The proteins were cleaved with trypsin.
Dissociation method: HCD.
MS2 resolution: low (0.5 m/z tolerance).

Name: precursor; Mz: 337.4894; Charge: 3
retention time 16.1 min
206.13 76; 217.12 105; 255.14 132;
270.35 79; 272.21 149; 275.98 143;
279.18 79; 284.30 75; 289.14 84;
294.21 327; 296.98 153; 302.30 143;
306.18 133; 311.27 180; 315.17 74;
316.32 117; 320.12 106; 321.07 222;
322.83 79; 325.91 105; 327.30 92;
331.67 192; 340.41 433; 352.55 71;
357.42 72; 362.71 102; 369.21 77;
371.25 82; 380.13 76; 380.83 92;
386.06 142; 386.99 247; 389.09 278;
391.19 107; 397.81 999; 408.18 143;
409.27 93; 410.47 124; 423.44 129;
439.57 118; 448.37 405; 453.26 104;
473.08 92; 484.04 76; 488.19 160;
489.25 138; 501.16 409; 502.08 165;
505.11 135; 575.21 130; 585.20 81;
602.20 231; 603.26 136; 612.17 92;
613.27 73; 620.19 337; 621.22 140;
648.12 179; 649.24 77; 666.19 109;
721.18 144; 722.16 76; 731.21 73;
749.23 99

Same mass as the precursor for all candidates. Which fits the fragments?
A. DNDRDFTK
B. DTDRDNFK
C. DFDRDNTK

It is B, DTDRDNFK. The b and y ion matches total 5 for A, 10 for B and 2 for C.

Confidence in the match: 0.99
Ion assignments: 397.81 (y6++), 340.41 (y5++), 448.37 (y7++), 294.21 (y2), 488.19 (b4), 302.30 (b5++), 408.18 (y3), 391.19 (y3-NH3), 217.12 (b2), 585.20 (b5-H2O)